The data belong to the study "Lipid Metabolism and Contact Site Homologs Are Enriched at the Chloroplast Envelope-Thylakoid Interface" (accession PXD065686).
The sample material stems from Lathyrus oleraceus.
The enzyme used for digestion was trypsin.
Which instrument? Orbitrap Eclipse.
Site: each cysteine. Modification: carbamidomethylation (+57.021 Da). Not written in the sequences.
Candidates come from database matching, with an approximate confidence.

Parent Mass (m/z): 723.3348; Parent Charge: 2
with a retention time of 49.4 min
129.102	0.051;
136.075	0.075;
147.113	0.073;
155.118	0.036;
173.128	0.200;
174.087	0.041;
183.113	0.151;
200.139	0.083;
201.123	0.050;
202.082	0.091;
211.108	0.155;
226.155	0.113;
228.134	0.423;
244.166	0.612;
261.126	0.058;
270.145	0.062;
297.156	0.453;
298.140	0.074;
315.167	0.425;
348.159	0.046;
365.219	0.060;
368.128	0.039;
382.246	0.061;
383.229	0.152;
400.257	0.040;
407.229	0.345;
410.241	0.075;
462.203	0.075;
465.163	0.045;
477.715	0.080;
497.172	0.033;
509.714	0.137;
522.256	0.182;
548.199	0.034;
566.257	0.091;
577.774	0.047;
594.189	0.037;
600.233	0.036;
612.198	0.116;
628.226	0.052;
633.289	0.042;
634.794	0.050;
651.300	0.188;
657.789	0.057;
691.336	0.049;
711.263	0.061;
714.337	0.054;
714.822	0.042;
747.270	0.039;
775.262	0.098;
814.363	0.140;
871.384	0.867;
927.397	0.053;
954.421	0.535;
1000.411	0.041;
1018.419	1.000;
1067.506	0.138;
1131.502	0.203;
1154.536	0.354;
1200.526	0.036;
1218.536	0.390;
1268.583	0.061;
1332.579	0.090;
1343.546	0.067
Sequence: INSIM(ox)GYEDYPK 99%
Formula: C64H96N14O22S
Calculated mass: 1444.6544 Da
Precursor mass error: +0.4 ppm
Backbone bonds with an ion: 11 of 11
Protein: 50S ribosomal protein L21, chloroplastic (KIW84_065065, A0A9D4WEE1)
Protein positions: 195-206
Organism: Pisum sativum
Neutral mass: 1444.655 Da
Order taken from the database: none
Ion assignments:
129.102	0.051 "y1-H2O";
136.075	0.075 "Imm-Y";
147.113	0.073 "y1";
155.118	0.036 "n/a";
173.128	0.200 "internal-SI-CO";
174.087	0.041 "internal-NS-CO";
183.113	0.151 "internal-SI-H2O";
200.139	0.083 "a2";
201.123	0.050 "internal-SI";
202.082	0.091 "internal-NS";
211.108	0.155 "b2-NH3";
226.155	0.113 "y2-H2O";
228.134	0.423 "b2";
244.166	0.612 "y2";
261.126	0.058 "internal-IM(ox)";
270.145	0.062 "n/a";
297.156	0.453 "b3-H2O";
298.140	0.074 "b3-NH3";
315.167	0.425 "b3";
348.159	0.046 "internal-SIM(ox)";
365.219	0.060 "n/a";
368.128	0.039 "internal-M(ox)GY";
382.246	0.061 "n/a";
383.229	0.152 "n/a";
400.257	0.040 "n/a";
407.229	0.345 "y3";
410.241	0.075 "b4-H2O";
462.203	0.075 "internal-NSIM(ox)";
465.163	0.045 "internal-GYED";
477.715	0.080 "y8-CH4SO(2+)";
497.172	0.033 "internal-M(ox)GYE";
509.714	0.137 "y8(2+)";
522.256	0.182 "y4";
548.199	0.034 "n/a";
566.257	0.091 "y9(2+)";
577.774	0.047 "n/a";
594.189	0.037 "n/a";
600.233	0.036 "n/a";
612.198	0.116 "n/a";
628.226	0.052 "n/a";
633.289	0.042 "y5-H2O";
634.794	0.050 "n/a";
651.300	0.188 "y5";
657.789	0.057 "y11-H2O(2+)";
691.336	0.049 "precursor-CH4SO(2+)";
711.263	0.061 "n/a";
714.337	0.054 "n/a";
714.822	0.042 "precursor-NH3(2+)";
747.270	0.039 "n/a";
775.262	0.098 "n/a";
814.363	0.140 "y6";
871.384	0.867 "y7";
927.397	0.053 "n/a";
954.421	0.535 "y8-CH4SO";
1000.411	0.041 "y8-H2O";
1018.419	1.000 "y8";
1067.506	0.138 "y9-CH4SO";
1131.502	0.203 "y9";
1154.536	0.354 "y10-CH4SO";
1200.526	0.036 "y10-H2O";
1218.536	0.390 "y10";
1268.583	0.061 "y11-CH4SO";
1332.579	0.090 "y11";
1343.546	0.067 "n/a"